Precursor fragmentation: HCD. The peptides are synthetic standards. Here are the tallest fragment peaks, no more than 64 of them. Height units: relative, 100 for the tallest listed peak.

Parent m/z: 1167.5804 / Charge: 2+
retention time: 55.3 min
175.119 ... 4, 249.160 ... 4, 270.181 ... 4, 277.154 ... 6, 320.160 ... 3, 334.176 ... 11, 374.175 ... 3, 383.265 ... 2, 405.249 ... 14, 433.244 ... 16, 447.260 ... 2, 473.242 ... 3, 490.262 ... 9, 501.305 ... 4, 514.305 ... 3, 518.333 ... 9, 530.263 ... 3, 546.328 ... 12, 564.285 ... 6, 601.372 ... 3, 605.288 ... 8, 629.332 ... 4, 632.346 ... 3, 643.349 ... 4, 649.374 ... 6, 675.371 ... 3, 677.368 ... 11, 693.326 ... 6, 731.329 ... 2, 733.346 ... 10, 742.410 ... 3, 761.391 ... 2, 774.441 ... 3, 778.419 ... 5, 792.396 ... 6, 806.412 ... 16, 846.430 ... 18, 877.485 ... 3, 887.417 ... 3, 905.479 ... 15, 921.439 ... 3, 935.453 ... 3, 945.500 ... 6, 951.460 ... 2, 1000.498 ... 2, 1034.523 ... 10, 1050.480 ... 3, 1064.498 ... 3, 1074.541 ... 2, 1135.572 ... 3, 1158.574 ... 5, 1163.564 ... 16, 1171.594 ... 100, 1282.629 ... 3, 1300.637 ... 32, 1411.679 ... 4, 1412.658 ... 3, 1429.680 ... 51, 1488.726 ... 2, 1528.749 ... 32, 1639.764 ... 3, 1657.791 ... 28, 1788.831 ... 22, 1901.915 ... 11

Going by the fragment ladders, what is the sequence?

A neutral mass of 2333.146 Da follows from the precursor at m/z 1167.5804 with charge 2+.

y series, reading in from the C-terminus, initial value water plus a proton (19.018):
y1 175.119: +156.101 = R
y ion 490.262: +315.143 = an open gap
y ion 605.288: +115.026 = D
y ion 733.346: +128.058 = Q
y ion 846.430: +113.084 = L/I
y ion 945.500: +99.070 = V
y ion 1074.541: +129.041 = E
y ion 1171.594: +97.053 = P
y ion 1300.637: +129.043 = E
y ion 1429.680: +129.043 = E
y ion 1528.749: +99.069 = V
y ion 1657.791: +129.042 = E
y ion 1788.831: +131.040 = M
y ion 1901.915: +113.084 = L/I
Whole peptide (MH+) minus the last y ion: 432.24 = an open gap

b series from the N-terminal end, starting value H+ (1.007):
b2 277.154: +276.147 = tentatively L/I + Y, order unknown
b3 334.176: +57.022 = G
b4 433.244: +99.068 = V
b5 546.328: +113.084 = L/I
b6 677.368: +131.040 = M
b7 806.412: +129.044 = E
b8 905.479: +99.067 = V
b9 1034.523: +129.044 = E
b10 1163.564: +129.041 = E
b ion 1488.726: +325.162 = an open gap

Result: {276.147}GVLMEVEEPEVLQD{315.143}R, incomplete where a mass is shown. L is written for L/I.

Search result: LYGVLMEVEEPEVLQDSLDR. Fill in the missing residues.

LY accounts for the 276.147 gap (calc. 276.147).
SLD accounts for the 315.143 gap (calc. 315.143).
The peptide's calculated mass is 2333.146 Da.

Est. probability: 0.99
Peaks accounted for: 175.12 is y1; 249.16 is a2; 270.18 is int GVL; 277.15 is b2; 320.16 is int YGV; 334.18 is b3; 374.18 is int LME; 405.25 is a4; 433.24 is b4; 473.24 is int VLME; 490.26 is y4; 518.33 is a5; 546.33 is b5; 605.29 is y5; 649.37 is a6; 677.37 is b6; 733.35 is y6; 778.42 is a7; 806.41 is b7; 846.43 is y7; 877.49 is a8; 905.48 is b8; 945.50 is y8; 951.46 is y16++; 1034.52 is b9; 1074.54 is y9; 1135.57 is a10; 1158.57 is prec-H2O++; 1163.56 is b10; 1171.59 is y10; 1282.63 is y11-H2O; 1300.64 is y11; 1411.68 is y12-H2O; 1412.66 is y12-NH3; 1429.68 is y12; 1488.73 is b13; 1528.75 is y13; 1657.79 is y14; 1788.83 is y15; 1901.92 is y16